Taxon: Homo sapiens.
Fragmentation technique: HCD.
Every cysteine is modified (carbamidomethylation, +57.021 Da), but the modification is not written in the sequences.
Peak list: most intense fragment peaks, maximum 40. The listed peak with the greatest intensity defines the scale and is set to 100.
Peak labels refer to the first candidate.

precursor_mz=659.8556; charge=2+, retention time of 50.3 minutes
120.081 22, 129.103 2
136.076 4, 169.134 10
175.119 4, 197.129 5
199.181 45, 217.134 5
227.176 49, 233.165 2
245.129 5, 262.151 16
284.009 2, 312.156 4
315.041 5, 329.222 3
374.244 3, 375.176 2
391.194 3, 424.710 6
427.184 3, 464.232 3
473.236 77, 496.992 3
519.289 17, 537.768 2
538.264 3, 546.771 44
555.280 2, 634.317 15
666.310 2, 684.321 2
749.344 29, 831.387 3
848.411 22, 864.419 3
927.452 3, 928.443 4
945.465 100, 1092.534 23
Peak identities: 175.119 [y1 +R] | 262.151 [y2 +S] | 391.194 [y3 +E] | 519.289 [y4 +K] | 634.317 [y5 +D] | 749.344 [y6 +D] | 375.176 [y6++] | 848.411 [y7 +V] | 424.710 [y7++] | 945.465 [y8 +P] | 473.236 [y8++] | 1092.534 [y9 +F] | 546.771 [y9++] | 227.176 [b2 +LL] | 374.244 [b3 +F] | 831.387 [y7-NH3] | 927.452 [y8-H2O] | 928.443 [y8-NH3] | 464.232 [y8-H2O++] | 537.768 [y9-H2O++] | 199.181 [a2] | 169.134 [int. PV-CO] | 197.129 [int. PV] | 217.134 [int. FP-CO] | 245.129 [int. FP] | 312.156 [int. PVD] | 427.184 [int. PVDD] | 555.280 [int. PVDDK] | 684.321 [int. PVDDKE] | 120.081 [F immonium] | 538.264 [y9-H2O++ isotope]
Best hit: LLFPVDDKESR (firm)
Modifications: none
Monoisotopic mass: 1317.6929 Da
Precursor mass error: +2.9 ppm
Taxon: Homo sapiens
Measured neutral mass: 1317.697 Da
Residues the ladder does not order: none